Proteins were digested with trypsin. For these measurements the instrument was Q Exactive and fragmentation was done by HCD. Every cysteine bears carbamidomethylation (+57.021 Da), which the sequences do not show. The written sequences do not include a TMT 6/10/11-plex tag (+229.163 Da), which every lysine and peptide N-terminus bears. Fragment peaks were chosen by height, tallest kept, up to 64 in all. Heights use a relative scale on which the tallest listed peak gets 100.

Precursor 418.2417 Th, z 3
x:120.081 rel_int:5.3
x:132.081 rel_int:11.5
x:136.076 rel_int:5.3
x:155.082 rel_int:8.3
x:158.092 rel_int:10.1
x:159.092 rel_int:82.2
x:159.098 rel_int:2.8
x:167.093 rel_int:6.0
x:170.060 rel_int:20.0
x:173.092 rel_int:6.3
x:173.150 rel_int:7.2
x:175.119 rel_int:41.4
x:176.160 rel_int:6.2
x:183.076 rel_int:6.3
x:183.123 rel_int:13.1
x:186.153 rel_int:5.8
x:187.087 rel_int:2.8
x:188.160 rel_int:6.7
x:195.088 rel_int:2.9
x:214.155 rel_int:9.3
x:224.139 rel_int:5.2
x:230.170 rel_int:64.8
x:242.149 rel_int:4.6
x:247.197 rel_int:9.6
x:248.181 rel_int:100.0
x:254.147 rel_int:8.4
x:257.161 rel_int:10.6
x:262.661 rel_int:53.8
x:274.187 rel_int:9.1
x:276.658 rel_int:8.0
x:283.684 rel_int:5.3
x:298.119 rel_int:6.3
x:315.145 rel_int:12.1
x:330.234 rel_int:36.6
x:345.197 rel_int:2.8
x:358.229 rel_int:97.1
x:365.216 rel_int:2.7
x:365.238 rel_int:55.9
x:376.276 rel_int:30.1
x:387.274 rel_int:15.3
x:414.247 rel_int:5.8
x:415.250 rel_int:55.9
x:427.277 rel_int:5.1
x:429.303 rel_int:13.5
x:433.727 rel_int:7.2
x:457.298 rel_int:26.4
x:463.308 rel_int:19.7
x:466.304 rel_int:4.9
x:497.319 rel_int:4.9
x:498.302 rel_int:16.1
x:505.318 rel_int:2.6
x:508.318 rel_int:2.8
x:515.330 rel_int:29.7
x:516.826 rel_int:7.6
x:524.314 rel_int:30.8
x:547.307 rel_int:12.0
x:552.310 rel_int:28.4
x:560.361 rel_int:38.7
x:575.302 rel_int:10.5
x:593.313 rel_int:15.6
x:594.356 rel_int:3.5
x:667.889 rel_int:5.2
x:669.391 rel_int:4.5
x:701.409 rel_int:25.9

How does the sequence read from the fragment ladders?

Precursor m/z 418.2417 at 3+ works out to 1251.703 Da neutral mass.

y ladder (C-terminus first), start = water + proton (19.018):
y1 175.119: +156.101 = R
y2 274.187: +99.068 = V
y3 387.274: +113.087 = L/I
y4 515.330: +128.056 = Q
y5 701.409: +186.079 = W
Difference between MH+ and the last y ion: 551.30 = unidentified residues

The b ladder begins at 1.007 (a proton) and is read from the N-terminus:
b1 358.229: +357.222 = Q with the terminal +229.16
b2 415.250: +57.021 = G
b3 552.310: +137.060 = H

So the match is QGHWQIVR, and its mass works out to 1251.704 Da. The masses do not tell L from I, so that choice is not read from the ladders.

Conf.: 99%
Fragment matches: 358.23 (b1), 159.09 (W immonium), 230.17 (intact tag), 415.25 (b2), 175.12 (y1), 330.23 (a1), 524.31 (a3), 515.33 (y4), 552.31 (b3), 701.41 (y5), 498.30 (y4-NH3), 387.27 (y3), 315.15 (int. WQ), 257.16 (y2-NH3), 158.09 (y1-NH3), 214.16 (int. QI-CO), 274.19 (y2), 276.66 (b3(2+)), 433.73 (b5(2+)), 167.09 (int. GH-CO), 497.32 (y4-H2O), 242.15 (int. QI), 195.09 (int. GH)